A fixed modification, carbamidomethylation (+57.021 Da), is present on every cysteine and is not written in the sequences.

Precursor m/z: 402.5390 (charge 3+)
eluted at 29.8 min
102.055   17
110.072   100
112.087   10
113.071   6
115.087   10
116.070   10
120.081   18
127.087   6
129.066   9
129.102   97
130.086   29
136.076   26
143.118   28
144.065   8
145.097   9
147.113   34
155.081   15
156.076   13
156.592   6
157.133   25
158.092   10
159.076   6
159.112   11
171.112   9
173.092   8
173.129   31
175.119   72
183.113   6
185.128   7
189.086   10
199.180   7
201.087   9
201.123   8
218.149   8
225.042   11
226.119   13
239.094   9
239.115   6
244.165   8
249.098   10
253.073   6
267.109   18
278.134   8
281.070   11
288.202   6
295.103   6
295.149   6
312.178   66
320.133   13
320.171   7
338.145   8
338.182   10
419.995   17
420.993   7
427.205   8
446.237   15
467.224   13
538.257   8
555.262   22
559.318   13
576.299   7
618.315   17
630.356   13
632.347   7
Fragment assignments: 175.119 is y1, 312.178 is y2, 156.592 is y2^2+, 427.205 is y3, 555.262 is y5, 278.134 is y5^2+, 201.123 is b2, 338.182 is b3, 467.224 is b4, 538.257 is b5, 158.092 is y1-NH3, 295.149 is y2-NH3, 183.113 is b2-H2O, 320.171 is b3-H2O, 173.129 is a2, 320.133 is internal HEA-H2O, 338.145 is internal HEA, 102.055 is immonium E, 110.072 is immonium H, 112.087 is immonium R-NH3
Interpretation: SIHEAIGADHR
Estimated confidence: 99%
Elemental formula: C50H80N18O17
Theoretical neutral mass: 1204.5949 Da
Mass error: +0.2 ppm
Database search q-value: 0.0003
Measured neutral mass: 1204.595 Da

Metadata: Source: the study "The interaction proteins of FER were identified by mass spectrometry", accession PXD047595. The sample material stems from Arabidopsis thaliana. The sample: genotype: FER-GFP transgenic; treatment: FER-GFP pull-down. The digest was prepared with trypsin. Instrument: Q Exactive Plus; fragmentation: HCD.